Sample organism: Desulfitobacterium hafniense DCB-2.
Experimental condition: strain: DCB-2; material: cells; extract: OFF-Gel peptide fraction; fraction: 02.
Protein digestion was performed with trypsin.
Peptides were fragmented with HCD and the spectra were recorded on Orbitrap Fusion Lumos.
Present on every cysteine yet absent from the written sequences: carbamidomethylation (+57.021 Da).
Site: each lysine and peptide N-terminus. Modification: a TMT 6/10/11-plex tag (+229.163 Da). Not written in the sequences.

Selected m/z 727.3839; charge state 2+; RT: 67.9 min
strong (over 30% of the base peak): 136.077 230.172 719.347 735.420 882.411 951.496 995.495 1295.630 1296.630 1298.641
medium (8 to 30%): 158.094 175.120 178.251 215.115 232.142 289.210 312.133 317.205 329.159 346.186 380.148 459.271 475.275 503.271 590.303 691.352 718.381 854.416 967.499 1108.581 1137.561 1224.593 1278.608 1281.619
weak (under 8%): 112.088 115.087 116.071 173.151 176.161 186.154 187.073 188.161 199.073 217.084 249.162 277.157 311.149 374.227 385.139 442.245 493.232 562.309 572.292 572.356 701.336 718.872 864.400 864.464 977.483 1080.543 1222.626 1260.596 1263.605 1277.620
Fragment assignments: y1 +R at 175.120 | y2 +G at 232.142 | y3 +N at 346.186 | y4 +I at 459.271 | y5 +L at 572.356 | y6 +Y at 735.420 | y7 +E at 864.464 | y8 +S at 951.496 | y9 +E at 1080.543 | y10 +G at 1137.561 | b1 +S at 317.205 | b2 +G at 374.227 | b3 +E at 503.271 | b4 +S at 590.303 | b5 +E at 719.347 | b6 +Y at 882.411 | b7 +L at 995.495 | b8 +I at 1108.581 | b9 +N at 1222.626 | y1-NH3 at 158.094 | y2-NH3 at 215.115 | y3-NH3 at 329.159 | y4-NH3 at 442.245 | b4-H2O at 572.292 | b5-H2O at 701.336 | b6-H2O at 864.400 | b7-H2O at 977.483 | a1 at 289.210 | a3 at 475.275 | a4 at 562.309 | a5 at 691.352 | a6 at 854.416 | a7 at 967.499 | p-H2O++ at 718.381 | p-NH3++ at 718.872 | internal GE at 187.073 | internal ES-H2O at 199.073 | internal ES at 217.084 | internal YL-CO at 249.162 | internal YL at 277.157 | internal SEY at 380.148 | internal SEYL at 493.232 | imm. R-NH3 at 112.088 | imm. Y at 136.077 | tag ion at 230.172
Suggested sequence: SGESEYLINGR (confidence 99%)
Elemental formula: C59[13C]4H101N16[15N]O22
Calculated monoisotopic mass: 1452.7412 Da
Matched intensity: 72%
Bond coverage: 10 of 10
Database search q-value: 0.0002
Taxon: Desulfitobacterium hafniense